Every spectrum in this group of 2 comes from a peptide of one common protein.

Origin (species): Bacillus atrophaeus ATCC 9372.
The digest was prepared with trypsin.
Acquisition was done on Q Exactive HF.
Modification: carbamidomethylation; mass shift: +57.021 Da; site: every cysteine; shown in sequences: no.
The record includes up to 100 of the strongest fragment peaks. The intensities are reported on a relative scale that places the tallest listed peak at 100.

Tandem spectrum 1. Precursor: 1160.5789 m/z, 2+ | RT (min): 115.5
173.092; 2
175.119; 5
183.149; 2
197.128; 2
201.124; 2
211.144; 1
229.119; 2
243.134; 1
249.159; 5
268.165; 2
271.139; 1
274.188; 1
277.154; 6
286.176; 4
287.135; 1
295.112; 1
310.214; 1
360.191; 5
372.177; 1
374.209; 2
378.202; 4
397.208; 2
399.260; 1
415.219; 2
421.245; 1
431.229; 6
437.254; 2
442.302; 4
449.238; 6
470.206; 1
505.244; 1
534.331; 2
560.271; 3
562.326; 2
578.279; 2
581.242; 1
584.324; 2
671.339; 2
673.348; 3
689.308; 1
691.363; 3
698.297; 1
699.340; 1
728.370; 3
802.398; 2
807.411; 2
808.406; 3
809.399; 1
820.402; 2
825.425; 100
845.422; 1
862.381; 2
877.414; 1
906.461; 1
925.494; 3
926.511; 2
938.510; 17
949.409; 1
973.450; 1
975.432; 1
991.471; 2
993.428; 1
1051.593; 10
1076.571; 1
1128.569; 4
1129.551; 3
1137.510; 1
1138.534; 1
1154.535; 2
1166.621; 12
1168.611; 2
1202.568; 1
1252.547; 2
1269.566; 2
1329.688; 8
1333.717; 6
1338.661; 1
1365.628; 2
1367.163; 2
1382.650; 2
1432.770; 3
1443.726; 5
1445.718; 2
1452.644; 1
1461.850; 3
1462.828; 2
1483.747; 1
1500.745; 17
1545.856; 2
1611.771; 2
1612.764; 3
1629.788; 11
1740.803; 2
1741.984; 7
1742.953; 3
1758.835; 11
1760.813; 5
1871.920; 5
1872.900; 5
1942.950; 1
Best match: YLTALEEGNYDIIPGSFYVR
ID confidence: almost certain
Runners-up: none
Fragment annotation:
175.119	y1
274.188	y2
437.254	y3
584.324	y4
728.370	y6
825.425	y7
938.510	y8
1051.593	y9
1166.621	y10
1329.688	y11
1443.726	y12
1500.745	y13
1629.788	y14
1758.835	y15
1871.920	y16
1942.950	y17
277.154	b2
378.202	b3
449.238	b4
562.326	b5
691.363	b6
820.402	b7
991.471	b9
1154.535	b10
1269.566	b11
1382.650	b12
807.411	y7-H2O
808.406	y7-NH3
1611.771	y14-H2O
1612.764	y14-NH3
1740.803	y15-H2O
360.191	b3-H2O
431.229	b4-H2O
673.348	b6-H2O
802.398	b7-H2O
973.450	b9-H2O
1137.510	b10-NH3
1252.547	b11-NH3
1365.628	b12-NH3
249.159	a2
421.245	a4
534.331	a5
173.092	int TA
183.149	int IP-CO
201.124	int DI-CO
211.144	int IP
229.119	int DI
243.134	int LE
268.165	int IPG
286.176	int LTA
372.177	int LEE
399.260	int LTAL
415.219	int TALE

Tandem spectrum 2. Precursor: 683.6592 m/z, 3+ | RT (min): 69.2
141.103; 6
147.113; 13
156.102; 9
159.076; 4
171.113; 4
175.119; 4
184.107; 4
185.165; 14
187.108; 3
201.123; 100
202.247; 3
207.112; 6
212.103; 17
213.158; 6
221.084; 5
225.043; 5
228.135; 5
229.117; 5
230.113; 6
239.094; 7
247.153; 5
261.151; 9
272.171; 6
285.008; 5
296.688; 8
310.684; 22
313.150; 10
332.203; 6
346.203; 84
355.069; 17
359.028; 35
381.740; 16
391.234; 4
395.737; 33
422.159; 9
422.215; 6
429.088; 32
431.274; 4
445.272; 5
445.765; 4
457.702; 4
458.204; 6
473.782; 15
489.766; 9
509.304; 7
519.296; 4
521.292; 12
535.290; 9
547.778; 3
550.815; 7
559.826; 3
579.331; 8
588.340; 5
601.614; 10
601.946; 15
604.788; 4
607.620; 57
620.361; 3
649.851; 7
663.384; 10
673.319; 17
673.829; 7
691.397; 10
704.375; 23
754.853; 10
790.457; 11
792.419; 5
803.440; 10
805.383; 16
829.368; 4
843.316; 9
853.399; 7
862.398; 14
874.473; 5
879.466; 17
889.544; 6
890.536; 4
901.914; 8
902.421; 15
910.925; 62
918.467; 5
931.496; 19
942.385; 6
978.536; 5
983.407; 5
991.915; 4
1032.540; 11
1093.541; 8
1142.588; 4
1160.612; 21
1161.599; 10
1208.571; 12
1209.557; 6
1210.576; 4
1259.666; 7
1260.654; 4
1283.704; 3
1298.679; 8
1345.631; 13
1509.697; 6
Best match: DIPNTYHDDVSEKLSGMK
ID confidence: almost certain
Runners-up: none
Fragment annotation:
147.113	y1
422.215	y4
535.290	y5
663.384	y6
332.203	y6²⁺
792.419	y7
879.466	y8
978.536	y9
489.766	y9²⁺
1093.541	y10
1208.571	y11
604.788	y11²⁺
1345.631	y12
673.319	y12²⁺
754.853	y13²⁺
805.383	y14²⁺
862.398	y15²⁺
910.925	y16²⁺
607.620	y16³⁺
229.117	b2
853.399	y15-H2O²⁺
901.914	y16-H2O²⁺
902.421	y16-NH3²⁺
201.123	a2
313.150	int PNT
Likely interfering peptide: GRGLHVAVVGATGAVGQQMLK, charge 3, m/z 683.72; its peaks: y3 391.234, y4 519.296, b5 521.292, b6 620.361, b7 691.397, y6 704.375, y7 803.440, y8 874.473, y9 931.496, y12 1160.612, y13 1259.666

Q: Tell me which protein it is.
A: HTH cro/C1-type domain-containing protein (BATR1942_06255, A0ABM5LWZ9).

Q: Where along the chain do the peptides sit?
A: YLTALEEGNYDIIPGSFYVR (32-51), DIPNTYHDDVSEKLSGMK (75-92).

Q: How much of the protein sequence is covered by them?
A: Of 305 residues, they cover 38 (12%).